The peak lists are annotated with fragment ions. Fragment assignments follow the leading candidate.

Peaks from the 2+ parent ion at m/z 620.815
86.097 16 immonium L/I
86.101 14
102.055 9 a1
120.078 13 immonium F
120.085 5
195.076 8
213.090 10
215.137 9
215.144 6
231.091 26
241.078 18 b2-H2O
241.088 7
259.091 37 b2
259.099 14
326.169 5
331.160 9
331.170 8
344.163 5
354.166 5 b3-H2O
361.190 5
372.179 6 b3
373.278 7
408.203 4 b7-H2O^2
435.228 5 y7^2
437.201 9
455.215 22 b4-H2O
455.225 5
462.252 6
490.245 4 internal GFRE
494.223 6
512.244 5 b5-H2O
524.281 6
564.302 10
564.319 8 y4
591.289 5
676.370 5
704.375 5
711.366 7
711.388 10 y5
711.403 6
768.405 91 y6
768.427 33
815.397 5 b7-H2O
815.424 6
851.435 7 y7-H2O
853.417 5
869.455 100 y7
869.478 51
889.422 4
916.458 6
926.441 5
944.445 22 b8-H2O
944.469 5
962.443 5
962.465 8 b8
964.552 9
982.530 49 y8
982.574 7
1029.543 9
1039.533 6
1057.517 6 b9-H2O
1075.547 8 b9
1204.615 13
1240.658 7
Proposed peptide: EELTGFRELF 99%
Formula: C57H85N13O18
Calculated mass: 1239.6136 Da
Matched intensity: 55%
Bonds covered: 7 of 9
Species: Homo sapiens
Observed mass: 1239.615 Da

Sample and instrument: Biological source: Homo sapiens. The sample: strain: LCL 721.220; material: B-lymphoblast cell line; genotype: HLA-B*44:05 with tapasin; extract: MHC class I immunoaffinity purified peptides, acid eluted; fraction: 4. Which protease was used? None; the peptides were measured undigested. The instrument used was TripleTOF 5600.